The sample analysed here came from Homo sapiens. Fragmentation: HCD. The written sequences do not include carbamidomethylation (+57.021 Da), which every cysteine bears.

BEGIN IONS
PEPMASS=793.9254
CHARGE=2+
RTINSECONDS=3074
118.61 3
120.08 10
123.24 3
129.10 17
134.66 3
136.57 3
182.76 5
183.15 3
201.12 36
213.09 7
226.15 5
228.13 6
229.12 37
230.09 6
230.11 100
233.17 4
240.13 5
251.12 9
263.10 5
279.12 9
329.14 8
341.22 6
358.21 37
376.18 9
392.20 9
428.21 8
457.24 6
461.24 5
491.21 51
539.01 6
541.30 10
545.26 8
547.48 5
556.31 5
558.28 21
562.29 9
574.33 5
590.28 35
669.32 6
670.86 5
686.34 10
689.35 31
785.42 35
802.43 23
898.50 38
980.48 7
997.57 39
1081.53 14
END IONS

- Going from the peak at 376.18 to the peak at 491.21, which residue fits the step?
  The distance between the peaks is 115.03, which fits the residue mass of aspartate (D), 115.03.

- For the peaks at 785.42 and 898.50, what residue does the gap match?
  The spacing of 113.08 matches leucine or isoleucine (L/I), whose residue mass is 113.08.

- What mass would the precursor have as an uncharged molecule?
  1585.836 Da; that is (m/z − 1.00728) times 2.

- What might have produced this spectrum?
  DLFDVVIVQAEKPN
Confidence: very high

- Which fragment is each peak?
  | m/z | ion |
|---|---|
| 120.08 | imm F |
| 201.12 | a2 |
| 213.09 | y2-NH3 |
| 226.15 | internal-KP |
| 228.13 | internal-VQ |
| 229.12 | b2 |
| 230.11 | y2 |
| 263.10 | internal-FD |
| 329.14 | internal-QAE |
| 341.22 | internal-IVQ |
| 358.21 | y3 |
| 376.18 | b3 |
| 428.21 | internal-VQAE |
| 457.24 | internal-QAEK |
| 461.24 | internal-FDVV |
| 491.21 | b4 |
| 558.28 | y5 |
| 562.29 | a5 |
| 590.28 | b5 |
| 669.32 | y6-NH3 |
| 670.86 | b12-NH3²⁺ |
| 686.34 | y6 |
| 689.35 | b6 |
| 785.42 | y7 |
| 802.43 | b7 |
| 898.50 | y8 |
| 997.57 | y9 |

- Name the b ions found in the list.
  b2, b3, b4, b5, b6 and b7.